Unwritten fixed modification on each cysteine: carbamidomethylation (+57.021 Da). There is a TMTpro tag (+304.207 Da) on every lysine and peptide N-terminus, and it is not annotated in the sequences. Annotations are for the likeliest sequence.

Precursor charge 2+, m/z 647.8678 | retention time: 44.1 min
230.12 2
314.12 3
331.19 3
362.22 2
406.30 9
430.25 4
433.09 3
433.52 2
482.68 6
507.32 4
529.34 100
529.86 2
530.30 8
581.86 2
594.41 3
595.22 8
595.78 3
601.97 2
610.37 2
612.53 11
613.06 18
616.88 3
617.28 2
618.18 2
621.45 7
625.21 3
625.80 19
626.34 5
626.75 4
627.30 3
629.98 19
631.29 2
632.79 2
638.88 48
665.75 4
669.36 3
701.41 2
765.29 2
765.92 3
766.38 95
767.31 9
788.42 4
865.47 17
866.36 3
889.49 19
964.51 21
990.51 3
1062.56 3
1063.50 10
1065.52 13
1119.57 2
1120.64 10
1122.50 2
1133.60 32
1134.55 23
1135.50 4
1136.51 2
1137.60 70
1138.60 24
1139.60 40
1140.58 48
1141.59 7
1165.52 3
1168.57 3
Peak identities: y3 (331.19); y4 (430.25); y5 (529.34); y7 (701.41); y8 (788.42); y9 (889.49); b1 (406.30); b2 (507.32); b3 (594.41); b5 (766.38); b6 (865.47); b7 (964.51); b8 (1063.50); b9 (1120.64); y6-H2O (626.34); parent-H2O++ (638.88); b5 M+1 (767.31); b6 M+1 (866.36)
Shortlist:
#1 TTSGDVVVGR [near certain]
Formula: C48[13C]7H96N14[15N]2O19 | Monoisotopic mass: 1293.7213 Da | Precursor error: -0.2 ppm | Bonds covered: 8 of 9 | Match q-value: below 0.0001 | Source protein: DUF4097 domain-containing protein (KY5_2565, A0A291Q7X3)

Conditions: Sample from Streptomyces formicae. Recorded for this sample: material: whole-cell biomass; medium: SFM agar; time: 5 days growth. Protein digestion was performed with trypsin. For these measurements the instrument was Orbitrap Eclipse and fragmentation was done by CID. Low-resolution MS/MS; allow 0.5 m/z on fragment masses.